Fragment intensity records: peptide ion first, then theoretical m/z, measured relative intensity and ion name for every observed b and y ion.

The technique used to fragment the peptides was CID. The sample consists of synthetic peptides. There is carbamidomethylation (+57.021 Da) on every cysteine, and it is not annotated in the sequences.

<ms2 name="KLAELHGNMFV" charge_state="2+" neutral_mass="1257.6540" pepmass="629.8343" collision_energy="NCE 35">
<mz>242.186 265.155 278.179 313.223 375.219 396.195 409.205 432.240 442.266 497.761 509.245 510.238 555.350 567.260 571.295 692.409 704.318 749.430 817.403 863.473 946.445 994.514 1017.482 1130.566 1141.582</mz>
<intensity>1 7 1 1 1 2 1 5 9 32 1 1 14 3 100 15 9 2 6 5 2 14 6 6 1</intensity>
<assignment>"b2" "y2" "b5²⁺" "b3" "b7²⁺" "y3" "y7²⁺" "b8²⁺" "b4" "b9²⁺" "y9²⁺" "y4" "b5" "y5" "b10²⁺" "b6" "y6" "b7" "y7" "b8" "y8" "b9" "y9" "y10" "b10"</assignment>
</ms2>

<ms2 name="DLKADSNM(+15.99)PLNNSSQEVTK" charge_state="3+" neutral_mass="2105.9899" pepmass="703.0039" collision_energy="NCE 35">
<mz>214.629 229.118 248.160 272.142 315.658 346.185 347.229 357.213 428.250 446.197 446.722 476.271 494.724 503.744 543.277 551.266 560.286 604.330 608.812 630.309 665.309 682.330 691.362 739.351 744.352 752.341 778.394 782.867 875.899 880.891 891.388 892.437 988.440 996.489 1006.480 1101.525 1119.564 1215.567 1216.617 1329.610 1416.642 1503.674</mz>
<intensity>1 2 6 1 1 1 3 2 5 26 14 7 17 14 17 44 1 8 100 21 31 24 93 1 14 7 26 10 15 5 62 52 6 1 56 9 3 3 21 1 1 1</intensity>
<assignment>"b4²⁺" "b2" "y2" "b5²⁺" "b6²⁺" "y6²⁺" "y3" "b3" "b4" "b8²⁺" "y8²⁺" "y4" "b9²⁺" "y9²⁺" "b5" "b10²⁺" "y10²⁺" "y5" "y11²⁺" "b6" "b12²⁺" "y12²⁺" "y6" "y13²⁺" "b7" "b14²⁺" "y7" "y14²⁺" "y16²⁺" "b16²⁺" "b8" "y8" "b9" "y18²⁺" "y9" "b10" "y10" "b11" "y11" "b12" "b13" "b14"</assignment>
</ms2>

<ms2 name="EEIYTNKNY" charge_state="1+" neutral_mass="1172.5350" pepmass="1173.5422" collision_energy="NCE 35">
<mz>372.177 424.219 535.240 538.262 636.288 639.310 750.330 802.373 878.425 915.457 992.468 1044.500</mz>
<intensity>5 17 7 33 13 56 13 80 32 63 100 13</intensity>
<assignment>"b3" "y3" "b4" "y4" "b5" "y5" "b6" "y6" "b7" "y7" "b8" "y8"</assignment>
</ms2>

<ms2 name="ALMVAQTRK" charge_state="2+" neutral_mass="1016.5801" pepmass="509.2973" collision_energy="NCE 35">
<mz>147.113 185.128 266.664 302.182 303.214 316.169 351.716 404.262 415.237 417.237 436.245 473.779 486.274 532.320 603.357 614.333 702.426 715.381 833.466 871.482 946.550</mz>
<intensity>1 15 1 5 6 31 13 13 9 100 3 16 7 28 81 2 48 1 28 12 1</intensity>
<assignment>"y1" "b2" "y4²⁺" "y5²⁺" "y2" "b3" "y6²⁺" "y3" "b4" "y7²⁺" "b8²⁺" "y8²⁺" "b5" "y4" "y5" "b6" "y6" "b7" "y7" "b8" "y8"</assignment>
</ms2>

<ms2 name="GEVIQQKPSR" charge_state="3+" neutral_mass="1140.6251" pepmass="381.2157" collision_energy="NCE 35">
<mz>175.119 180.106 187.071 244.153 262.151 286.140 308.182 359.204 372.212 392.222 399.224 478.288 484.264 487.299 527.282 542.809 615.357 655.341 743.416 783.436 856.500</mz>
<intensity>1 1 13 1 1 5 1 4 6 1 1 100 1 1 1 1 1 1 1 1 1</intensity>
<assignment>"y1" "y3²⁺" "b2" "y4²⁺" "y2" "b3" "y5²⁺" "y3" "y6²⁺" "b7²⁺" "b4" "y8²⁺" "b9²⁺" "y4" "b5" "y9²⁺" "y5" "b6" "y6" "b7" "y7"</assignment>
</ms2>

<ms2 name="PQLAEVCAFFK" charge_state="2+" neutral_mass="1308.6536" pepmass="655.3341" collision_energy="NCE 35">
<mz>226.119 294.181 339.203 386.197 410.240 441.250 486.236 512.287 539.282 542.778 606.808 638.351 672.317 771.386 798.381 869.419 900.428 971.466 1016.487 1084.550 1163.555 1212.608</mz>
<intensity>32 6 21 1 10 5 1 6 10 1 4 22 21 29 3 5 36 72 7 100 5 4</intensity>
<assignment>"b2" "y2" "b3" "y6²⁺" "b4" "y3" "y8²⁺" "y4" "b5" "y9²⁺" "y10²⁺" "b6" "y5" "y6" "b7" "b8" "y7" "y8" "b9" "y9" "b10" "y10"</assignment>
</ms2>

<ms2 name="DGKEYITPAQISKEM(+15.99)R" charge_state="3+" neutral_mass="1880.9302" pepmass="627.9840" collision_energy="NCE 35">
<mz>175.119 226.102 290.150 297.132 301.151 322.154 333.666 353.674 390.208 404.198 430.193 451.197 452.724 454.237 488.243 489.755 538.282 552.272 579.292 588.806 593.257 608.814 645.348 652.330 666.324 706.341 716.378 726.879 779.408 780.899 791.401 807.388 854.417 855.448 883.959 904.441 907.467 975.478 978.504 1075.556 1103.537 1176.604 1216.621 1289.688 1303.653</mz>
<intensity>1 1 1 7 5 10 3 1 3 1 18 6 1 3 2 5 37 2 9 32 12 30 15 1 20 14 2 52 11 13 100 15 3 2 1 1 5 3 2 8 6 1 1 1 1</intensity>
<assignment>"y1" "y3²⁺" "y4²⁺" "b5²⁺" "b3" "y2" "y5²⁺" "b6²⁺" "y6²⁺" "b7²⁺" "b4" "y3" "b8²⁺" "y7²⁺" "b9²⁺" "y8²⁺" "y9²⁺" "b10²⁺" "y4" "y10²⁺" "b5" "b11²⁺" "y11²⁺" "b12²⁺" "y5" "b6" "b13²⁺" "y12²⁺" "y6" "b14²⁺" "y13²⁺" "b7" "b15²⁺" "y14²⁺" "y15²⁺" "b8" "y7" "b9" "y8" "y9" "b10" "y10" "b11" "y11" "b12"</assignment>
</ms2>

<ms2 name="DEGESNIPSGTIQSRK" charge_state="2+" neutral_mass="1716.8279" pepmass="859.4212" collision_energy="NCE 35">
<mz>245.077 302.098 303.214 390.246 431.141 487.275 518.173 518.305 600.838 631.389 632.216 644.354 708.876 732.436 737.386 745.300 786.368 789.458 801.908 842.353 876.490 929.385 973.543 986.406 1086.627 1087.454 1200.538 1200.670 1287.702 1328.596 1415.629 1473.766 1571.730 1602.808</mz>
<intensity>1 1 1 4 2 6 5 5 3 6 5 12 2 4 20 20 5 6 41 27 3 1 100 1 7 3 4 4 2 1 1 1 2 1</intensity>
<assignment>"b2" "b3" "y2" "y3" "b4" "y9²⁺" "b5" "y4" "y11²⁺" "y5" "b6" "y12²⁺" "y13²⁺" "y6" "y14²⁺" "b7" "b15²⁺" "y7" "y15²⁺" "b8" "y8" "b9" "y9" "b10" "y10" "b11" "b12" "y11" "y12" "b13" "b14" "y14" "b15" "y15"</assignment>
</ms2>

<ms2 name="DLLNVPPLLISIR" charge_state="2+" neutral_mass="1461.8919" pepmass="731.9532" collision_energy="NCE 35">
<mz>229.118 288.203 342.202 375.235 406.274 454.800 456.245 488.319 504.334 555.314 561.356 601.403 652.366 674.440 714.487 749.419 811.540 862.503 908.593 975.587 1007.661 1088.671 1121.704 1175.703 1234.788 1288.787</mz>
<intensity>1 1 3 3 1 2 7 2 2 37 2 5 3 7 12 1 2 2 100 3 5 2 4 1 1 1</intensity>
<assignment>"b2" "y2" "b3" "y3" "y7²⁺" "y8²⁺" "b4" "y4" "y9²⁺" "b5" "y10²⁺" "y5" "b6" "y12²⁺" "y6" "b7" "y7" "b8" "y8" "b9" "y9" "b10" "y10" "b11" "y11" "b12"</assignment>
</ms2>

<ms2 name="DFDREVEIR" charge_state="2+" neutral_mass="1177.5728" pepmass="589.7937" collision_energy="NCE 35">
<mz>175.119 263.103 288.203 332.140 378.130 381.674 401.233 417.246 446.196 458.746 502.738 516.314 532.280 534.231 645.357 663.273 762.342 801.458 891.384 916.485 1004.468</mz>
<intensity>5 1 73 1 1 1 34 3 1 4 1 8 100 3 5 6 5 1 84 1 9</intensity>
<assignment>"y1" "b2" "y2" "b5²⁺" "b3" "b6²⁺" "y6²⁺" "y3" "b7²⁺" "y7²⁺" "b8²⁺" "y4" "y8²⁺" "b4" "y5" "b5" "b6" "y6" "b7" "y7" "b8"</assignment>
</ms2>